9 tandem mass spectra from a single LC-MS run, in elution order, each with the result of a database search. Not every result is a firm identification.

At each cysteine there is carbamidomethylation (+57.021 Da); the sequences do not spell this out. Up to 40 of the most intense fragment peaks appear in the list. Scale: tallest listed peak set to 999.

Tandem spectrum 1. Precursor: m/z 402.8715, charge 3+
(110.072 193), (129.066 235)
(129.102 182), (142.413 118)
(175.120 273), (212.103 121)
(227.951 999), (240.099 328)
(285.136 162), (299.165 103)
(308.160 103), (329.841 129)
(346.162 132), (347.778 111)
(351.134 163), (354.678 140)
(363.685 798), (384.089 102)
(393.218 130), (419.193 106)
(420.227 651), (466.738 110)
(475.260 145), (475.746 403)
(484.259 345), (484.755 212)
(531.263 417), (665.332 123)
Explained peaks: nothing assigned
Putative IDs: not identified

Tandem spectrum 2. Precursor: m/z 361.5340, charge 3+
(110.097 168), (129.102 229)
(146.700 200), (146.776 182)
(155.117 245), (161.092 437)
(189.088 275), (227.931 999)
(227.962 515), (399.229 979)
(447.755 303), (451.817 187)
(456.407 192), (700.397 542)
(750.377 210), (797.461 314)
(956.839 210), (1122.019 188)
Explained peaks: [(399.229, "y_8++"), (700.397, "y_7+"), (161.092, "a_2+"), (447.755, "y_9++"), (189.088, "b_2+"), (129.102, "y_1-H2O+")]
Putative IDs:
1. TSPPPGKAEAK (confidence 0.90)
Mods: none

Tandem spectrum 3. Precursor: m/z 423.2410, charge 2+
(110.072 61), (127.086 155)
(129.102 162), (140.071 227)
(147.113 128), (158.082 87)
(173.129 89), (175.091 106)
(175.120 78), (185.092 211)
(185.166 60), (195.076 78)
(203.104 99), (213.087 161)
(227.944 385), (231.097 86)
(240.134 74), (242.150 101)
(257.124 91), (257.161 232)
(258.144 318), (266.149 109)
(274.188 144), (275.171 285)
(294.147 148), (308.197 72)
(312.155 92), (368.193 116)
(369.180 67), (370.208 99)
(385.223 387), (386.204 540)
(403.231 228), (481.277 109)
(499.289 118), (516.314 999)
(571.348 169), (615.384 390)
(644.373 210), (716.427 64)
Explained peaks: [(516.314, "y_4+"), (386.204, "y_3-NH3+"), (615.384, "y_5+"), (385.223, "y_3-H2O+"), (258.144, "y_2-NH3+"), (275.171, "y_2+"), (257.161, "y_2-H2O+"), (403.231, "y_3+"), (129.102, "y_1-H2O+"), (213.087, "b_2-H2O+"), (147.113, "y_1+"), (499.289, "y_4-NH3+"), (242.150, "int LQ"), (203.104, "a_2+"), (370.208, "int LQQ"), (312.155, "b_3-H2O+"), (257.124, "int QQ"), (231.097, "b_2+"), (308.197, "y_5++"), (716.427, "y_6+")]
Putative IDs:
1. ETVLQQK (confidence 0.95)
Mods: none

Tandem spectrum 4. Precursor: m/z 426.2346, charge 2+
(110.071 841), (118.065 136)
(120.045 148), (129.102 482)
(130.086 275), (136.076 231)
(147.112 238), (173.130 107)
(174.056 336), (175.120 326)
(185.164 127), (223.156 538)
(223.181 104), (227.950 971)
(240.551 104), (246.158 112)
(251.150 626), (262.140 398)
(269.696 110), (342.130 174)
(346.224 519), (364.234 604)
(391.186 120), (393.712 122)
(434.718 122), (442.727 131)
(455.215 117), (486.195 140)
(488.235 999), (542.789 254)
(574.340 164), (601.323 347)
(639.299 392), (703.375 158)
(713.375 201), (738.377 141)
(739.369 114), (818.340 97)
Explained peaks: [(488.235, "y_4+"), (110.071, "immonium H"), (251.150, "b_2+"), (364.234, "b_3+"), (223.156, "a_2+"), (346.224, "b_3-H2O+"), (129.102, "y_1-H2O+"), (262.140, "y_2+"), (601.323, "y_5+"), (130.086, "y_1-NH3+"), (147.112, "y_1+"), (342.130, "int PED"), (391.186, "y_3+"), (455.215, "int IPED")]
Putative IDs:
1. HLIPEDK (confidence 0.90)
Mods: none

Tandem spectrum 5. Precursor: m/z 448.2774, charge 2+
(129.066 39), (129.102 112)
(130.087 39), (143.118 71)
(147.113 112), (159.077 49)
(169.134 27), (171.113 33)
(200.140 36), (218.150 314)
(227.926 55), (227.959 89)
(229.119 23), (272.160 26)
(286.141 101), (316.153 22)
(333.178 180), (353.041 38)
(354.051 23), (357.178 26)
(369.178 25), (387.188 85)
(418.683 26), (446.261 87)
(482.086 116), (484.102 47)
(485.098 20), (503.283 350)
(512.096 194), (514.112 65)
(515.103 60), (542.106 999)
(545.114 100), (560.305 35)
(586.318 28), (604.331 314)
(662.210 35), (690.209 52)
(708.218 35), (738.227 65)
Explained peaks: nothing assigned
Putative IDs: no confident match

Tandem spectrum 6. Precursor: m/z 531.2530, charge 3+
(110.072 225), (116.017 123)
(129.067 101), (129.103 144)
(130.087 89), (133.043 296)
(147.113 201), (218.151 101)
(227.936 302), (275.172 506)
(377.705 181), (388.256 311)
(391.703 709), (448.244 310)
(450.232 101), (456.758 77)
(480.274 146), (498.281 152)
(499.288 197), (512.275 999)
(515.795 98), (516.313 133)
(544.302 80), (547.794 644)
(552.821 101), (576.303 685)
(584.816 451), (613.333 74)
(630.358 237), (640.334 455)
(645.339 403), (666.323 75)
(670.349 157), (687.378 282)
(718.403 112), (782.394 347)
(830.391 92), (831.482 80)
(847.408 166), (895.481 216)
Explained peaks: nothing assigned
Putative IDs: none found

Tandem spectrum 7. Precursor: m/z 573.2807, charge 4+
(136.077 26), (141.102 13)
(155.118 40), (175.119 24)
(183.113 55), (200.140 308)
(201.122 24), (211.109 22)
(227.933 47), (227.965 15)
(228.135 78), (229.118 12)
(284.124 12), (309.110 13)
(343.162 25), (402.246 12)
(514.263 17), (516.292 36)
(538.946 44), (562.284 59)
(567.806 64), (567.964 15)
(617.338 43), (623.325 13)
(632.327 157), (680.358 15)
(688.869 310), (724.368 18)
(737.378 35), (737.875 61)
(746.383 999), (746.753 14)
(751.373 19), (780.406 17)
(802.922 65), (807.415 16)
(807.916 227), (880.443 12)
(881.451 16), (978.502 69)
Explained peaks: nothing assigned
Putative IDs: no peptide assigned
Some peaks fit a peptide that may have been co-isolated: NLDIERPTYTNLNR [z=3] - y_1+ 175.119, b_2+ 228.135, b_3+ 343.162, y_3+ 402.246, y_4+ 516.292, y_5+ 617.338, y_7+ 881.451, y_8+ 978.502

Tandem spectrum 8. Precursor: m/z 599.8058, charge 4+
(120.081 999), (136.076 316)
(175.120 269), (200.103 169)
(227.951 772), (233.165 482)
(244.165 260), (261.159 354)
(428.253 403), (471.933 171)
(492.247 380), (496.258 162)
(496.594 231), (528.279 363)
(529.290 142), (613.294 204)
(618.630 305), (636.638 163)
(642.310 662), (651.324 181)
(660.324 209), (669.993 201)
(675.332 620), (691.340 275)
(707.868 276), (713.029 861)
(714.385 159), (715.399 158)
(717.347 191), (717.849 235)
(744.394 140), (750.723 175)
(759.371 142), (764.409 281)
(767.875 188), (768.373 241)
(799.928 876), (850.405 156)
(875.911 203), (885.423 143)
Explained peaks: nothing assigned
Putative IDs: no reliable match

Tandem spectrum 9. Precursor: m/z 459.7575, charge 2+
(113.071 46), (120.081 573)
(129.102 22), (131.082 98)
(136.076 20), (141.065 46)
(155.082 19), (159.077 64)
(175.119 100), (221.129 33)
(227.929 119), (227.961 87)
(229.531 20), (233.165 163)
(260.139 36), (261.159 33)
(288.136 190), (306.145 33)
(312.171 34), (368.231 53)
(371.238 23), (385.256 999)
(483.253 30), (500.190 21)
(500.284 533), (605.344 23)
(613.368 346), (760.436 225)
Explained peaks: [(120.081, "immonium F"), (613.368, "y_5+"), (760.436, "y_6+"), (288.136, "b_3-H2O+"), (175.119, "y_1+"), (131.082, "a_2+"), (159.077, "b_2+"), (141.065, "b_2-H2O+"), (306.145, "b_3+")]
Putative IDs:
1. ASFDPILR (confidence 0.40)
2. ASFDIPLR (confidence 0.10)

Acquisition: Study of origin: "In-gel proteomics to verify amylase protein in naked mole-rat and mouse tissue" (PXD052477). The study's record names Mus musculus and Heterocephalus glaber. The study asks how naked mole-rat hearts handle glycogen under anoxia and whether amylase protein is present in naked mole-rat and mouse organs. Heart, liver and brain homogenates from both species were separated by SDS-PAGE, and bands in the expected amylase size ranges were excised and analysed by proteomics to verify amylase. Sample details: extract: in-gel tryptic digest. Proteins were digested with trypsin. Fragmentation: HCD; instrument: Orbitrap Exploris 480.